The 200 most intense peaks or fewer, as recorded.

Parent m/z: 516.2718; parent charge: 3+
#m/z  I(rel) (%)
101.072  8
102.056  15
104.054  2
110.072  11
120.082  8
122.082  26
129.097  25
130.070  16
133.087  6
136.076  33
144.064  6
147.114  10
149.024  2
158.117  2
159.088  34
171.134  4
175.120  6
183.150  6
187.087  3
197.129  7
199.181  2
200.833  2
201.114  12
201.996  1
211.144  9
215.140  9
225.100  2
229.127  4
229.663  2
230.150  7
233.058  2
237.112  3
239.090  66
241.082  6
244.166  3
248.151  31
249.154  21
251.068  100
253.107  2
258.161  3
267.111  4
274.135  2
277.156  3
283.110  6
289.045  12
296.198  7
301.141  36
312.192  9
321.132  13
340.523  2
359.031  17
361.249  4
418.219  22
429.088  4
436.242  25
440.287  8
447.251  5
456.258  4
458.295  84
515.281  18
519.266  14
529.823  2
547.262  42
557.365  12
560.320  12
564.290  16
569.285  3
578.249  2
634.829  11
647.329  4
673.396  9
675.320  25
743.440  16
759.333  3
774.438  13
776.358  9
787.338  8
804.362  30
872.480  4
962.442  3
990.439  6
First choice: RFGGEQEWVPLTK
P(correct): 99%
PTMs: none
Elemental formula: C71H107N19O20
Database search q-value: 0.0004
Order not fixed by the main ion series: R1-G4, P10-T12
Interpreted peaks: 101.072 immonium Q; 102.056 immonium E; 120.082 immonium F; 147.114 y1; 230.150 y2-H2O; 274.135 b5++; 312.192 int PLT; 418.219 b4; 440.287 y4-H2O; 458.295 y4; 519.266 a5; 547.262 b5; 557.365 y5; 647.329 a6; 675.320 b6; 743.440 y6; 787.338 b7-NH3; 804.362 b7; 872.480 y7; 962.442 a8; 990.439 b8

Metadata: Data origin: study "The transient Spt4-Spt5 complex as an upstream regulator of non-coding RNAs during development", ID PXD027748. Species sampled: Paramecium tetraurelia. The protease used was trypsin. Acquired on Q Exactive.